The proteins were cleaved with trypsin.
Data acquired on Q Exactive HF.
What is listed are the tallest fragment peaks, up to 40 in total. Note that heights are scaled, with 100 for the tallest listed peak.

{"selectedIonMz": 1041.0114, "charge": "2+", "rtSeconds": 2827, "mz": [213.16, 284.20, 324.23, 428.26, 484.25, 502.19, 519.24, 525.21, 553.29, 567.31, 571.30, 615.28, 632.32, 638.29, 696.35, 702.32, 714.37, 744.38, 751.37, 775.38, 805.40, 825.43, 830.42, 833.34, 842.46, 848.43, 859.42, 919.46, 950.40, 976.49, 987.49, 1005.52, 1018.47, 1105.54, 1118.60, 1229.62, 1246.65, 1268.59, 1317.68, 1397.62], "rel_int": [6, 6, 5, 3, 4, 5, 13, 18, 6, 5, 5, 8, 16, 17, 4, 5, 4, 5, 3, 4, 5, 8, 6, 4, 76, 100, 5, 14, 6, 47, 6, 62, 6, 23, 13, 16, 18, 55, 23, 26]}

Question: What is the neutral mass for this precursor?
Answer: It comes to 2080.008 Da, via (m/z − 1.00728) × 2.

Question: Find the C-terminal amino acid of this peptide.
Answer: Lysine, K.

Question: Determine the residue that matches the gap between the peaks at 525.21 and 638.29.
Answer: Observed 113.08, residue mass 113.08, matched to leucine or isoleucine (L/I).

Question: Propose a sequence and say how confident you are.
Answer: VLAATDLEYEGAPLLC[+57.0215]MSK
Assignment confidence: very strong, 99%

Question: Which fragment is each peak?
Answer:
213.16 b2+
284.20 b3+
324.23 int. PLL
484.25 int. PLLC[+57.0215]
525.21 y4+
553.29 b6-H2O+
571.30 b6+
638.29 y5+
751.37 y6+
830.42 y7-H2O+
848.43 y7+
919.46 y8+
976.49 b9+
1105.54 b10+
1268.59 y11+
1397.62 y12+